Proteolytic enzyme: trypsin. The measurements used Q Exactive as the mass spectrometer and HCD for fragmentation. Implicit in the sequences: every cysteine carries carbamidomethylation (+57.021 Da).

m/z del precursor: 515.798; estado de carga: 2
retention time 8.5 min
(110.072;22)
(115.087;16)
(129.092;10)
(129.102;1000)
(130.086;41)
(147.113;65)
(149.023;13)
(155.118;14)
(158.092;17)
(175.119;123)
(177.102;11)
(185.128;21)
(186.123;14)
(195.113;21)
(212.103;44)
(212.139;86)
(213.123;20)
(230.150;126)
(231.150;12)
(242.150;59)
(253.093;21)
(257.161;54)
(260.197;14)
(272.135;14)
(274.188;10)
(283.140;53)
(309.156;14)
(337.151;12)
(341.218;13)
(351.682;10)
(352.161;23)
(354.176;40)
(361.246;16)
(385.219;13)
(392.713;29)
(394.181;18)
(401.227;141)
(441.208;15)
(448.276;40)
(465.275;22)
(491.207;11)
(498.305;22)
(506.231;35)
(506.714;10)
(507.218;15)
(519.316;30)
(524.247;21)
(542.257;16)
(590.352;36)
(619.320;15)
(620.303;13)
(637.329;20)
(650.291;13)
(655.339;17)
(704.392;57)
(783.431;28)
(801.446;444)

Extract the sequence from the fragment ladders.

With a charge of 2+, the precursor at m/z 515.798 amounts to 1029.581 Da as a neutral molecule.

From the C-terminus, the y series, with water plus one proton (19.018) as its origin:
y1 147.113: +128.095 = K
y2 260.197: +113.084 = L/I
y3 361.246: +101.049 = T
y4 448.276: +87.030 = S
y5 519.316: +71.040 = A
y6 590.352: +71.036 = A
y7 704.392: +114.040 = N
y8 801.446: +97.054 = P
Spacing between the final y ion and MH+: 229.14 = a gap consistent with K + T

The steps fix [229.14 Da]PNAASTLK, where a mass stands for residues that they leave open. Leu and Ile weigh the same, so both are written L.

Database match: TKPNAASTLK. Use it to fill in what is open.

229.14 = TK (calculated 229.143)
Total: 1029.582 Da calculated, 1029.581 Da from the precursor.

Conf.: high
What each peak is: 129.102: y1-H2O | 130.086: y1-NH3 | 147.113: y1 | 212.139: b2-H2O | 213.123: b2-NH3 | 230.150: b2 | 260.197: y2 | 283.140: int(PNA) | 354.176: int(PNAA) | 361.246: y3 | 392.713: y8-NH3++ | 401.227: y8++ | 441.208: int(PNAAS) | 448.276: y4 | 465.275: y9++ | 519.316: y5 | 542.257: int(PNAAST) | 590.352: y6 | 704.392: y7 | 783.431: y8-H2O | 801.446: y8